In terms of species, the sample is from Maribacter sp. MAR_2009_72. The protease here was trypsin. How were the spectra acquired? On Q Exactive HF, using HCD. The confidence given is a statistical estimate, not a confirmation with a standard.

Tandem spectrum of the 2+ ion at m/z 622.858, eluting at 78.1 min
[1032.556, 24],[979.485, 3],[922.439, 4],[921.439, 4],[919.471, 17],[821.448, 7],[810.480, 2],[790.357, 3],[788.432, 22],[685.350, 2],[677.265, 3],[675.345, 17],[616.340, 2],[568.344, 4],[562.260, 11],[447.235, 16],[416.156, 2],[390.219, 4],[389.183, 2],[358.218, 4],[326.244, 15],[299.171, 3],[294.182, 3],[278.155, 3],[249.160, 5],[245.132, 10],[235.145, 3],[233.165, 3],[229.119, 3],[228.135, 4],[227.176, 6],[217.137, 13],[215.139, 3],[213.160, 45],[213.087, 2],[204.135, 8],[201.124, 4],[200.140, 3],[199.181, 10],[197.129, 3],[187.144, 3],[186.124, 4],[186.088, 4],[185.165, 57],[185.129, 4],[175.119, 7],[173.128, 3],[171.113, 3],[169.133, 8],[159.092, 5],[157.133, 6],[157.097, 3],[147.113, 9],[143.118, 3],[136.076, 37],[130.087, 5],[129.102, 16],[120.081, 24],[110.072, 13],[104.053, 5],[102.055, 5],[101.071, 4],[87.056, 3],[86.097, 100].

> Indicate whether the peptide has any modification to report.
Modifications to report: none.

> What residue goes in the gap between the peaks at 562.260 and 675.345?
Subtraction gives 113.085, which matches the residue mass of leucine or isoleucine (L/I) (113.084).

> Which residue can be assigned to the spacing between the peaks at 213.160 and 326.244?
The spacing comes out at 113.084. That corresponds to leucine or isoleucine (L/I), residue mass 113.084.

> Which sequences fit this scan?
VILMILDGWGK
Posterior probability: 99%

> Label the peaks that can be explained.
m/z 86.097: immonium L/I
m/z 104.053: immonium M
m/z 129.102: y1-18
m/z 130.087: y1-17
m/z 147.113: y1
m/z 159.092: immonium W
m/z 185.165: a2
m/z 186.124: y2-18
m/z 199.181: int. IL-28
m/z 201.124: int. LD-28
m/z 204.135: y2
m/z 213.160: b2
m/z 217.137: int. LM-28
m/z 227.176: int. IL
m/z 229.119: int. LD
m/z 245.132: int. LM
m/z 326.244: b3
m/z 358.218: int. ILM
m/z 416.156: int. DGWG
m/z 447.235: y4
m/z 562.260: y5
m/z 675.345: y6
m/z 788.432: y7
m/z 919.471: y8
m/z 1032.556: y9

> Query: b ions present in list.
b2 and b3.